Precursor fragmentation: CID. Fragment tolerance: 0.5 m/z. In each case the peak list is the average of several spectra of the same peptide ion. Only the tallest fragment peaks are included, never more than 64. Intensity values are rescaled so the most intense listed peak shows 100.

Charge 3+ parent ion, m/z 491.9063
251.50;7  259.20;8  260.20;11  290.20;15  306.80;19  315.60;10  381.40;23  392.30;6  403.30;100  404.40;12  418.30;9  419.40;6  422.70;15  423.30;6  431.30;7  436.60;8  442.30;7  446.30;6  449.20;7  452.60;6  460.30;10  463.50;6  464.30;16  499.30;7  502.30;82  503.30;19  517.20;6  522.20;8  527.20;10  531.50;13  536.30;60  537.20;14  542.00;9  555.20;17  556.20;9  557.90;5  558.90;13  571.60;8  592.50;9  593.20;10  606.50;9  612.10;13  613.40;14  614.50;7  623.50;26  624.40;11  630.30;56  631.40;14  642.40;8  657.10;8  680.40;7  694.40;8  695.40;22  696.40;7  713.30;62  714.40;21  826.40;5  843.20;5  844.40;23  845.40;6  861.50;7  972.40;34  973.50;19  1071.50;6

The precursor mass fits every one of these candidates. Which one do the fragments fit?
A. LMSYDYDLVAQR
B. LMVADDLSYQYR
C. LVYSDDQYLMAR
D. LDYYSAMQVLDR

Candidate D, LDYYSAMQVLDR. Counting the matched b and y ions gives 2 for A, 3 for B, 4 for C and 18 for D.

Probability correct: 99%
Ions assigned: 290.20: y2 | 403.30: y3 | 502.30: y4 | 630.30: y5 | 381.40: y6^2 | 460.30: y8^2 | 542.00: y9^2 | 623.50: y10^2 | 392.30: b3 | 555.20: b4 | 642.40: b5 | 713.30: b6 | 844.40: b7 | 422.70: b7^2 | 972.40: b8 | 1071.50: b9 | 536.30: b9^2 | 613.40: y5-NH3 | 826.40: b7-H2O | 527.20: a4 or b9-H2O^2 | 404.40: y3+i | 503.30: y4+i | 614.50: y5-NH3+i | 631.40: y5+i | 714.40: b6+i | 845.40: b7+i | 973.50: b8+i